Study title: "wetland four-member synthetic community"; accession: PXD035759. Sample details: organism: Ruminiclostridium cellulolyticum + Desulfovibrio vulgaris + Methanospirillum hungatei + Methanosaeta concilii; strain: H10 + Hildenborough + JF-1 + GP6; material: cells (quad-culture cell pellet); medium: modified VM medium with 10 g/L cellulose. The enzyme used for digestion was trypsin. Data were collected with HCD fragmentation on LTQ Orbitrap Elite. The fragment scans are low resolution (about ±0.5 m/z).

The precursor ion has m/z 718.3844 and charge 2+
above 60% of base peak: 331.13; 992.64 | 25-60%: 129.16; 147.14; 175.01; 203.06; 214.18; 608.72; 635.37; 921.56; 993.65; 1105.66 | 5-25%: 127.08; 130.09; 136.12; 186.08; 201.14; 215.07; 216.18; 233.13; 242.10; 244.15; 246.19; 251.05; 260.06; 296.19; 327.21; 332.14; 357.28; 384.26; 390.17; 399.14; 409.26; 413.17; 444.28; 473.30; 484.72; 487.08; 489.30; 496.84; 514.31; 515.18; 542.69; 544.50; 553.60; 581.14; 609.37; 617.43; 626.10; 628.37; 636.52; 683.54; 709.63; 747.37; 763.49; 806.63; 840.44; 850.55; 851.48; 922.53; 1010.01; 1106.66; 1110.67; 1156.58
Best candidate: AMQIAASKPEYVK (very high)
Chemical formula: C64H106N16O19S | Calculated monoisotopic mass: 1434.7541 Da | Mass error: +0.1 ppm | Matched intensity: 60% | Bonds covered: 10 of 12 | Protein: Elongation factor Ts (tsf, B8I6D3) | Neutral mass: 1434.754 Da | Cleavage: one end was not made by the enzyme
Peak identities:
* 147.14 = y1+
* 246.19 = y2+
* 409.26 = y3+
* 635.37 = y5+
* 763.49 = y6+
* 850.55 = y7+
* 921.56 = y8+
* 992.64 = y9+
* 496.84 = y9++
* 1105.66 = y10+
* 553.60 = y10++
* 203.06 = b2+
* 331.13 = b3+
* 444.28 = b4+
* 515.18 = b5+
* 514.31 = b10++
* 129.16 = y1-H2O+
* 175.01 = a2+
* 617.43 = y11++ or y5-H2O+
* 709.63 = precursor-H2O++
* 136.12 = imm Y
* 636.52 = y5+ isotope
* 851.48 = y7+ isotope
* 922.53 = y8+ isotope
* 993.65 = y9+ isotope
* 1106.66 = y10+ isotope